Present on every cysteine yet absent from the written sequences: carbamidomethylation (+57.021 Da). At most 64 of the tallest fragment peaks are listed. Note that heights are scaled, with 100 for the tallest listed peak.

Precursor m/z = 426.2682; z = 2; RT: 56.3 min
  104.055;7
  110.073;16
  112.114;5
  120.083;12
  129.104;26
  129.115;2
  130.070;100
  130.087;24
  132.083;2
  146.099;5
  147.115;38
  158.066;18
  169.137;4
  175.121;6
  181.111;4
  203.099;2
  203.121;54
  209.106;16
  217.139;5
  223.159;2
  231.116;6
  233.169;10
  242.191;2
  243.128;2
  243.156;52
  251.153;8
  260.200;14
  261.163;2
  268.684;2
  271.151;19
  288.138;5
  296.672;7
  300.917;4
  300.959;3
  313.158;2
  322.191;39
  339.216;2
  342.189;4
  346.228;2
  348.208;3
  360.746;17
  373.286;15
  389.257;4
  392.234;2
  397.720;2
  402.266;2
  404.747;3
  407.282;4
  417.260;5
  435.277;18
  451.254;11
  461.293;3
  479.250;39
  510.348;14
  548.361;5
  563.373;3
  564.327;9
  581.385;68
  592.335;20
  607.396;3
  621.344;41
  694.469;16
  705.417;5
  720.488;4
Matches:
1. HPIMILK (0.75)
Precursor neutral mass: 850.522 Da
Peak identities: 147.115 [y1 +K] | 260.200 [y2 +L] | 373.286 [y3 +I] | 348.208 [b3 +HPI] | 479.250 [b4 +M] | 592.335 [b5 +I] | 296.672 [b5(2+)] | 705.417 [b6 +L] | 129.104 [y1-18] | 130.087 [y1-17] | 242.191 [y2-18] | 451.254 [a4] | 417.260 [precursor-18(2+)] | 342.189 [PIM internal] | 104.055 [Imm-M] | 110.073 [Imm-H]

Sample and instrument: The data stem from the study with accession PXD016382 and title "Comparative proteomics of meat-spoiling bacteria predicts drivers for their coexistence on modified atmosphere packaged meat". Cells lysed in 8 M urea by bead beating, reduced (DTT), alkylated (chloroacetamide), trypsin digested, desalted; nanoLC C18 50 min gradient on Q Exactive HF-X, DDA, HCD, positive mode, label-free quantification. Proteolytic enzyme: trypsin. The peptide ions were fragmented by HCD; the mass spectrometer was Q Exactive HF-X.